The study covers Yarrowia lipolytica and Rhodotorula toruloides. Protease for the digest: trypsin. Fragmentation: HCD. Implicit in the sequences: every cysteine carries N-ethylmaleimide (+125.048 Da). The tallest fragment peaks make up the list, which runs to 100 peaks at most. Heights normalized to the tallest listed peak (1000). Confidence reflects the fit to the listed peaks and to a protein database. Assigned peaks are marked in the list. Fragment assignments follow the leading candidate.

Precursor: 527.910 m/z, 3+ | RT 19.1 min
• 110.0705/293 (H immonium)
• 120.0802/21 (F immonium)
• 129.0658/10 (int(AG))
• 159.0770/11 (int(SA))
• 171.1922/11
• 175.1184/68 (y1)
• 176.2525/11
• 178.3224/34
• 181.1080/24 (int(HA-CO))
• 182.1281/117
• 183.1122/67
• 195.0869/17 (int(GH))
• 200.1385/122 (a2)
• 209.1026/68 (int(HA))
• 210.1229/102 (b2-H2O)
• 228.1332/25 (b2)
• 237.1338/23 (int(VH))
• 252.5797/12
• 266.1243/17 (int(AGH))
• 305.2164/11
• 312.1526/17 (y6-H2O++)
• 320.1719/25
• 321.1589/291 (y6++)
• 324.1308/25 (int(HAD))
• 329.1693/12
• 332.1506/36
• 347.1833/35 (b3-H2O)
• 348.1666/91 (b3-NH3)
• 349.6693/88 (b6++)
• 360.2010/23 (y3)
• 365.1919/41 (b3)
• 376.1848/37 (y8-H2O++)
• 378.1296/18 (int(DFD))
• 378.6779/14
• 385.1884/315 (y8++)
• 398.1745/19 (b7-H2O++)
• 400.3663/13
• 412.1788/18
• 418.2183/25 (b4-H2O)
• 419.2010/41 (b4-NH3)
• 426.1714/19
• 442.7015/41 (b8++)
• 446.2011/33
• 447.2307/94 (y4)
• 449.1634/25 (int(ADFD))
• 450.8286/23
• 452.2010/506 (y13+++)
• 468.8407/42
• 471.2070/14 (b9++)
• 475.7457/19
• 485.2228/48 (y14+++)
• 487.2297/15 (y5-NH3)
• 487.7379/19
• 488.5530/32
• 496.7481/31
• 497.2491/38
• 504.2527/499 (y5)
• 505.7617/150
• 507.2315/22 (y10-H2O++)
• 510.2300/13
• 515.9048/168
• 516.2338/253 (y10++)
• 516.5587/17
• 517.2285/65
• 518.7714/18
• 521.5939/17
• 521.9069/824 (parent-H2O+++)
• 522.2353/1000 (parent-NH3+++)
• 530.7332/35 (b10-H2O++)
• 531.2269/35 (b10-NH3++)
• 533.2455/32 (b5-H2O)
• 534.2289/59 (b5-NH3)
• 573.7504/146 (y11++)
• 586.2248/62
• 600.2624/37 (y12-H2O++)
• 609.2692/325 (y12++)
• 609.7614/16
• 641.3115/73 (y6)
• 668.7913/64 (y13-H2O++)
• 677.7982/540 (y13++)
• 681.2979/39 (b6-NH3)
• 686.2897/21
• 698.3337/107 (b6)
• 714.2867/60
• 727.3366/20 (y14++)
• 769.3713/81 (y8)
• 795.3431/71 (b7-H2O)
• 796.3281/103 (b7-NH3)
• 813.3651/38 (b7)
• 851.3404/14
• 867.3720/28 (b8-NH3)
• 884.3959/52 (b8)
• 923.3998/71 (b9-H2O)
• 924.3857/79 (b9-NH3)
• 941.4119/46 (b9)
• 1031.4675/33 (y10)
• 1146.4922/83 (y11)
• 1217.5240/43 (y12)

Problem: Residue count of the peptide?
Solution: 15 residues long.

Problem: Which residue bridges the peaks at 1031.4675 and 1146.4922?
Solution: The spacing of 115.0247 matches aspartate (D), whose residue mass is 115.0269.

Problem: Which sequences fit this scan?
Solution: QVHADFDAGHGSANR (confident)